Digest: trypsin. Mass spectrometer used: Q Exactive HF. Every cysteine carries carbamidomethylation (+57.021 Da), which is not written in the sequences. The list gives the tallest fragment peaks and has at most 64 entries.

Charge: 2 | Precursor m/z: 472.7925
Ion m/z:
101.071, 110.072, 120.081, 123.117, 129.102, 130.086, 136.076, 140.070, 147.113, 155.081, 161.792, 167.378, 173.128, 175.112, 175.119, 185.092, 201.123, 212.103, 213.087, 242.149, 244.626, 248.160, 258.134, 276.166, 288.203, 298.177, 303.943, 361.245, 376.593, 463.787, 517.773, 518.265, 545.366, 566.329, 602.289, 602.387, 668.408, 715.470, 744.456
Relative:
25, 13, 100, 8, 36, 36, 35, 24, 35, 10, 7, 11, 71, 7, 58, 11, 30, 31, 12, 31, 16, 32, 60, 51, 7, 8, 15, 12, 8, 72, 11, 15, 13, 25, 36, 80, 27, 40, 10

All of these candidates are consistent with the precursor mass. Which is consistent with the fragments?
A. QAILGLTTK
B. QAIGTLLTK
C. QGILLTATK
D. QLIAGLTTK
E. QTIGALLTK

Result: E, QTIGALLTK. Matched b and y ions stand at 2 for A, 3 for B, 2 for C, 3 for D and 6 for E.

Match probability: 99%
Marked peaks:
m/z 602.387: y6
m/z 463.787: precursor-18^2
m/z 715.470: y7
m/z 130.086: y1-17
m/z 129.102: y1-18
m/z 147.113: y1
m/z 248.160: y2
m/z 212.103: b2-18
m/z 242.149: int IGA
m/z 101.071: a1
m/z 566.329: b6-18
m/z 545.366: y5
m/z 361.245: y3
m/z 213.087: b2-17